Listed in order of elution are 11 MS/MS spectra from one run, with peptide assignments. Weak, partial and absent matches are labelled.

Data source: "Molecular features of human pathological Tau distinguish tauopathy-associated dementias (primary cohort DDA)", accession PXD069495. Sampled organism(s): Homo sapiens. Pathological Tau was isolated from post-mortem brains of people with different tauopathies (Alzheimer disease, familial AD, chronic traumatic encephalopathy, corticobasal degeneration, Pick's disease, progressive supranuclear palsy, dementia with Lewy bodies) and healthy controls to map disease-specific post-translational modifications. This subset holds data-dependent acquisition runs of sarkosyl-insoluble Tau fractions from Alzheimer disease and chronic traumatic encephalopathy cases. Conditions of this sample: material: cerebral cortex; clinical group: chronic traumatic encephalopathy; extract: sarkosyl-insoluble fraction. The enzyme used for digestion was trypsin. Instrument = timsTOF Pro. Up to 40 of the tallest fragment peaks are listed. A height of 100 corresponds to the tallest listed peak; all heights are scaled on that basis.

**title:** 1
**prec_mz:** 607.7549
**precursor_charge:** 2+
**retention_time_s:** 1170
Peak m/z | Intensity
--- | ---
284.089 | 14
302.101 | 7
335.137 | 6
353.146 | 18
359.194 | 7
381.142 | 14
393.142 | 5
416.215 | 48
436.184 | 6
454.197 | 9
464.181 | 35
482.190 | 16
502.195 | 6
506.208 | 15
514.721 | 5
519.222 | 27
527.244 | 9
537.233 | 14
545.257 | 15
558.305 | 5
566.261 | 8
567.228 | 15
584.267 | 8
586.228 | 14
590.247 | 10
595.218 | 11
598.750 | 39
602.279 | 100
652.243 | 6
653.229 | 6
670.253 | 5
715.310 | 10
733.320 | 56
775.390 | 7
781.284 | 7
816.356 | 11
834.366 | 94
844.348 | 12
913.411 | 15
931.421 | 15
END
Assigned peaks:
- y6, 602.279
- y8, 834.366
- y7, 733.320
- y4, 416.215
- precursor-H2O 2+, 598.750
- b5-H2O, 464.181
- a4, 353.146
- b5, 482.190
- y9-H2O, 913.411
- y10-NH3 2+, 506.208
- y5, 545.257
- y9, 931.421
- b3, 284.089
- b4, 381.142
- b6-H2O, 595.218
- y8-H2O, 816.356
- y7-H2O, 715.310
- a5, 454.197
- y5-H2O, 527.244
- y6-H2O, 584.267
- y3, 359.194
- b8-H2O, 781.284
- b7-H2O, 652.243
- b7, 670.253
- y10 2+, 514.721
Proposed peptides:
- ADD[Dehydrated]PTMGEGPDK: 70%
- AD[Dehydrated]DPTMGEGPDK: 15%
These differ only in where the modification sits.
Organism: Homo sapiens
Precursor neutral mass: 1213.495 Da

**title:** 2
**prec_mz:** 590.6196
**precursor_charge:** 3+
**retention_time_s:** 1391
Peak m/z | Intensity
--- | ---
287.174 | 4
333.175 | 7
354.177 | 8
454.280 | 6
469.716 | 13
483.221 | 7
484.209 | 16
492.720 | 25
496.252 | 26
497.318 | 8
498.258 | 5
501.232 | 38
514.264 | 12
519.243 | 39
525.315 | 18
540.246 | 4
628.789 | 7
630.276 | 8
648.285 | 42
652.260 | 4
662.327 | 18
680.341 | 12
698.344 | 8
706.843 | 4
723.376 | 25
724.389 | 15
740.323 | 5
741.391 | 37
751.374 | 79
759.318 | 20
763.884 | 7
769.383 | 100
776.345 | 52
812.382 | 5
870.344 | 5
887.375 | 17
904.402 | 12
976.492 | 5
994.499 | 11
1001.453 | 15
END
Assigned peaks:
- b7, 769.383
- b7-H2O, 751.374
- y7, 776.345
- y6, 648.285
- y5, 519.243
- y9 2+, 501.232
- a7, 741.391
- b4-H2O, 496.252
- y9-NH3 2+, 492.720
- y7-NH3, 759.318
- y8-NH3, 887.375
- y9, 1001.453
- y8, 904.402
- b4, 514.264
- b6-H2O, 680.341
- b9, 994.499
- y6-H2O, 630.276
- internal PQQ, 354.177
- b6, 698.344
- internal PQQE, 483.221
- y12 2+, 628.789
- y3, 333.175
- internal LRPS, 454.280
- b9-H2O, 976.492
- y15-NH3 2+, 812.382
- internal PQQEG, 540.246
- y13 2+, 706.843
Proposed peptides:
- EDLRPSAPQQEGEAS[Formyl]K: 85%
Calculated monoisotopic mass: 1768.8228 Da
Precursor error: +8.0 ppm
Share of listed intensity explained: 81%
Cleavages seen: 9 of 15
Organism: Homo sapiens
Precursor neutral mass: 1768.837 Da
Order taken from the database: E1-L3, P5-S6, G12-E13, A14-K16

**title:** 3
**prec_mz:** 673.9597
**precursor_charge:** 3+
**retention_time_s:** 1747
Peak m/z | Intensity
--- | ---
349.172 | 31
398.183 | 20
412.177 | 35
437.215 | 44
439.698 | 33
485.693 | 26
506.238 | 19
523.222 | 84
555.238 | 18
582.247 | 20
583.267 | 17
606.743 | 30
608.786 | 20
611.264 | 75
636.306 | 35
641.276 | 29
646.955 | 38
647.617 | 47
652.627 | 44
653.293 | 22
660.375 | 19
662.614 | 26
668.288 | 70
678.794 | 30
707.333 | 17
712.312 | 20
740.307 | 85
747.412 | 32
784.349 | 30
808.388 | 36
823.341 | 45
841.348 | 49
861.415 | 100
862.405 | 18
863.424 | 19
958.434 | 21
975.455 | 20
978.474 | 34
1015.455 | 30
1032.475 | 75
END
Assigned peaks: no ion series assigned
Proposed peptides: unknown
Precursor neutral mass: 2018.857 Da

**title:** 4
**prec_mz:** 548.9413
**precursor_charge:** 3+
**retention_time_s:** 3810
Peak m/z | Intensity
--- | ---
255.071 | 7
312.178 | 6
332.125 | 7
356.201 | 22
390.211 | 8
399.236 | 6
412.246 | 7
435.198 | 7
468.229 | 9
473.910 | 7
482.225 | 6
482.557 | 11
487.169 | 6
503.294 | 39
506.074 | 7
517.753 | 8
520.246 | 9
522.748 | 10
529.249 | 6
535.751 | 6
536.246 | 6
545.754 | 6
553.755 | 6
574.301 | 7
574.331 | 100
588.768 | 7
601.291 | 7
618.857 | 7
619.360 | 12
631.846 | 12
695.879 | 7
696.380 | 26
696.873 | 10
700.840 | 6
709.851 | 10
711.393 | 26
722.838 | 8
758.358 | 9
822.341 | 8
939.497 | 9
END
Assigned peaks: no ion series assigned
Proposed peptides: no reliable match
Precursor neutral mass: 1643.802 Da

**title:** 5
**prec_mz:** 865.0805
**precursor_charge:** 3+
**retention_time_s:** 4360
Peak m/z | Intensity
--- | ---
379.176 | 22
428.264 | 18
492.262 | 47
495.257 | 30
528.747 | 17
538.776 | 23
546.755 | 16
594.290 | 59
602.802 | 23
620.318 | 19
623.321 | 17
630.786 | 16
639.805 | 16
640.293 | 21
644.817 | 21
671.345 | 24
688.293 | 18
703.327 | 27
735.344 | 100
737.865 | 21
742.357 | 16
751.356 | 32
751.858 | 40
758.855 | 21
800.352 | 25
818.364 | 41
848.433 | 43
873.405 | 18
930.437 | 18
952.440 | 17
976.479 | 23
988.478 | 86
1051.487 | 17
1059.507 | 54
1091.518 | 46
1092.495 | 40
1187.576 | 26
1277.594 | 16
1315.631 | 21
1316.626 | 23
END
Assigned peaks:
- y6, 735.344
- b9, 988.478
- b11 2+, 594.290
- b10, 1059.507
- y4, 492.262
- y9, 1091.518
- y7, 848.433
- b7, 818.364
- b13 2+ 13C, 751.858
- b13 2+, 751.356
- y11 2+, 703.327
- b11, 1187.576
- b7-H2O, 800.352
- y6-CH4SO, 671.345
- b12 13C, 1316.626
- y8, 976.479
- y3, 379.176
- y12-NH3 2+, 758.855
- b12, 1315.631
- y5, 620.318
- y4-CH4SO, 428.264
- y10, 1277.594
- y10-NH3 2+, 630.786
- b13-H2O 2+, 742.357
Proposed peptides:
- YTEHSTVGLAQQWDQLDQLGM[Oxidation]R as its M+1 isotope: 90%
Calculated monoisotopic mass: 2591.2075 Da
Share of listed intensity explained: 72%
Cleavages seen: 12 of 21
Organism: Homo sapiens
Precursor neutral mass: 2592.220 Da (M+1 peak)
Order taken from the database: Y1-V7, G8-L9, G20-R22

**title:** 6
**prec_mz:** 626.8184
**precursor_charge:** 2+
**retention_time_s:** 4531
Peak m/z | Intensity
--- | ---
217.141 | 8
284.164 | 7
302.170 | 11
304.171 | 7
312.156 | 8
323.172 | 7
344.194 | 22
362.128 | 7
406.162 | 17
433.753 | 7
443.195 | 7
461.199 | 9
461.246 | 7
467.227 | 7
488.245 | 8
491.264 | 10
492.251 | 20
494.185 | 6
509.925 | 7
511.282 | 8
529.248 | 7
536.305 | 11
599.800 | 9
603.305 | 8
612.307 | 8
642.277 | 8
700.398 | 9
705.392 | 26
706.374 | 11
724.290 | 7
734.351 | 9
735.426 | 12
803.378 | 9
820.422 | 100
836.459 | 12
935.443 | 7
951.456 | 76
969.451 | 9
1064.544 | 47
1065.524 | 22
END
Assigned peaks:
- y7, 820.422
- y8, 951.456
- y9, 1064.544
- y6, 705.392
- y3, 344.194
- b3, 302.170
- y4, 491.264
- y7-NH3, 803.378
- b3-H2O, 284.164
- y8-H2O 2+, 467.227
Proposed peptides:
- STLMDTLFNT[Dehydrated]K: 40%
Precursor neutral mass: 1251.622 Da

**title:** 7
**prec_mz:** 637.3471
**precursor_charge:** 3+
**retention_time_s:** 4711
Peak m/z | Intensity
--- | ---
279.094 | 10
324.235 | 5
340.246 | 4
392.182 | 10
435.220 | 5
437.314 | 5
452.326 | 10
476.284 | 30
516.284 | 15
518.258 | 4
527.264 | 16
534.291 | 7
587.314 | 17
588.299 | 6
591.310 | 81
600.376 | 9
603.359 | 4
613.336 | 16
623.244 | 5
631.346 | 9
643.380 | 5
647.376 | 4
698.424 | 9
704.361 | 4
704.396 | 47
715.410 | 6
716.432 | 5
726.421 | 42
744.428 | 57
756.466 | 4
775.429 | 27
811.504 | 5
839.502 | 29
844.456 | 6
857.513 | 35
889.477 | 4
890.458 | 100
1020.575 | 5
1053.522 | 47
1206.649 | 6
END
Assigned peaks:
- y8, 890.458
- y5, 591.310
- b6, 744.428
- y9, 1053.522
- y6, 704.396
- b6-H2O, 726.421
- b7, 857.513
- y4, 476.284
- b7-H2O, 839.502
- y7, 775.429
- b5-H2O, 613.336
- y9 2+, 527.264
- internal KPLI, 452.326
- internal IYN[Deamidated], 392.182
- b5, 631.346
- internal PLIIY, 600.376
- b10, 1206.649
- b8, 1020.575
- internal PLII, 437.314
- a6, 716.432
- b4, 518.258
Proposed peptides:
- EYKPLIIYN[Deamidated]AIDSLTR: 99%
Calculated monoisotopic mass: 1909.0197 Da
Precursor error: -0.1 ppm
Share of listed intensity explained: 83%
Cleavages seen: 9 of 15
Organism: Homo sapiens
Precursor neutral mass: 1909.019 Da
Order taken from the database: E1-P4, S13-R16

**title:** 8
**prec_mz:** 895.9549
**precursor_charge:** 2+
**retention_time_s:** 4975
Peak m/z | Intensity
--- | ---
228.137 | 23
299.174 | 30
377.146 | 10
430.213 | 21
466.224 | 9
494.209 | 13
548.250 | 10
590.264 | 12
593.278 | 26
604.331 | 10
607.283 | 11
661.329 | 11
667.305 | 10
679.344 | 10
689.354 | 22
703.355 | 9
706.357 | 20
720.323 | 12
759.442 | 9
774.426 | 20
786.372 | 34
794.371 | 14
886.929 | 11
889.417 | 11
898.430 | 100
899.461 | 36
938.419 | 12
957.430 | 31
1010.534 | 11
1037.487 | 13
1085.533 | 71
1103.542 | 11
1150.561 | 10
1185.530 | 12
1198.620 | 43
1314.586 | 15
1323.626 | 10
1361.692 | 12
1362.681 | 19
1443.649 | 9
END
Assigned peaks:
- y10, 1085.533
- y11, 1198.620
- y9, 899.461
- y8, 786.372
- b3, 299.174
- b5, 593.278
- b2, 228.137
- y7, 689.354
- b4, 430.213
- b6, 706.357
- internal QAMY, 494.209
- y12, 1361.692
- precursor-H2O 2+, 886.929
Proposed peptides:
- VQAMYIWID[Dehydrated]GTGEGLR: 40%
Precursor neutral mass: 1789.895 Da

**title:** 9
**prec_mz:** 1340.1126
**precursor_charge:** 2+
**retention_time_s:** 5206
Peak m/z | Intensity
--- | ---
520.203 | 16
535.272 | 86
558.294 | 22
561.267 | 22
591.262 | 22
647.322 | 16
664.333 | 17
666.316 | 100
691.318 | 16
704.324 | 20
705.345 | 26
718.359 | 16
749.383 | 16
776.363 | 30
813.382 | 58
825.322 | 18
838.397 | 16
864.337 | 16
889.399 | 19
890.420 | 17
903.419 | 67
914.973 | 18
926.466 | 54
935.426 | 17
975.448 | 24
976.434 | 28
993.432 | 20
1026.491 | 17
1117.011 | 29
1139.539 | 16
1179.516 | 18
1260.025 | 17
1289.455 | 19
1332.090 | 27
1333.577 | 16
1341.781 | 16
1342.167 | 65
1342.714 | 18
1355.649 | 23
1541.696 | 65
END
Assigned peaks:
- y6, 666.316
- y5, 535.272
- y14, 1541.696
- y7, 813.382
- y8, 926.466
- y20 2+, 1117.011
- b9, 975.448
- y12, 1355.649
- b6, 704.324
Proposed peptides:
- AVEFQEAQ[Deamidated]AYADDNSLLFMETSAK: 55%
- AVEFQEAQAYADDNSLLFMETSAK as its M+1 isotope: 15%
The extra dalton could be deamidation or an isotope peak.
Precursor neutral mass: 2678.211 Da

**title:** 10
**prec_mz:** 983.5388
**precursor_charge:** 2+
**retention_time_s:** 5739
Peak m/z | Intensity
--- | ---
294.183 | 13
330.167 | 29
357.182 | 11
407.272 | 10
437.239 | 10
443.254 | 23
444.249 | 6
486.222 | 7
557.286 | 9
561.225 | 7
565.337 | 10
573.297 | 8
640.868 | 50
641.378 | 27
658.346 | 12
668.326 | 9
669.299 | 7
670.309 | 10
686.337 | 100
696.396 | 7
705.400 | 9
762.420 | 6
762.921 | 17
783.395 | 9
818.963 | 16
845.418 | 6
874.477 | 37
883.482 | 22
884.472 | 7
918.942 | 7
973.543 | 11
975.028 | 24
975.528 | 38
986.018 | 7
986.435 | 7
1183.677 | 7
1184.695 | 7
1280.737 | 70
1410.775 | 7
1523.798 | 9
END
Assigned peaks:
- b6, 686.337
- y12, 1280.737
- y12 2+, 640.868
- b9-H2O, 975.528
- y8, 874.477
- b3, 330.167
- precursor-NH3 2+, 975.028
- b4, 443.254
- y16 2+, 883.482
- y15 2+, 818.963
- y2, 294.183
- a6, 658.346
- y9, 973.543
- y5, 565.337
- y3, 407.272
- internal EPPL, 437.239
- y14, 1523.798
- b5, 557.286
- y13 2+, 705.400
- b6-H2O, 668.326
- b7, 783.395
- internal ELNE, 486.222
- b6-NH3, 669.299
- y13-H2O 2+, 696.396
- y11, 1183.677
- y14 2+, 762.420
Proposed peptides:
- SIELNEPPLVHTAASLFK: 99%
Calculated monoisotopic mass: 1965.0571 Da
Precursor error: +3.0 ppm
Share of listed intensity explained: 80%
Cleavages seen: 11 of 17
Organism: Homo sapiens
Precursor neutral mass: 1965.063 Da
Cleavage: one end was not made by the enzyme
Order taken from the database: S1-I2, P8-L9, H11-A13, A14-S15, F17-K18

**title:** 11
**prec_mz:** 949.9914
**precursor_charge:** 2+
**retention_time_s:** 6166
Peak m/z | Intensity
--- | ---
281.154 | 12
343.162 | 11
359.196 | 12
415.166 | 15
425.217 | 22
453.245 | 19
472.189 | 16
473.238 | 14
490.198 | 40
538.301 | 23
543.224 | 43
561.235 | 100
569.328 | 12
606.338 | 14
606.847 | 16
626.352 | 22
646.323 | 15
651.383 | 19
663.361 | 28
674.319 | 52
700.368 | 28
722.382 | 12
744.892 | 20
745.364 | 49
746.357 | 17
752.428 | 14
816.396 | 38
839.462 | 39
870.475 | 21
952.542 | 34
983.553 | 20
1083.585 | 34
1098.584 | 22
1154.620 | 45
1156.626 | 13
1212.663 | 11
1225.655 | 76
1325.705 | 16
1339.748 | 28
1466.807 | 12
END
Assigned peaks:
- b6, 561.235
- y11, 1225.655
- b7, 674.319
- b8, 745.364
- y10, 1154.620
- b6-H2O, 543.224
- b5, 490.198
- y7, 839.462
- b9, 816.396
- y9, 1083.585
- y8, 952.542
- y4, 538.301
- y3, 425.217
- y5, 651.383
- b5-H2O, 472.189
- b4-H2O, 415.166
- a7, 646.323
- y6, 752.428
- y14, 1466.807
Proposed peptides:
- [Formyl]-AMTTGAIAAMLSTILYSR: 90%
Calculated monoisotopic mass: 1897.9642 Da
Precursor error: +2.2 ppm
Share of listed intensity explained: 65%
Cleavages seen: 12 of 17
Organism: Homo sapiens
Precursor neutral mass: 1897.968 Da
Order taken from the database: A1-T4, Y16-R18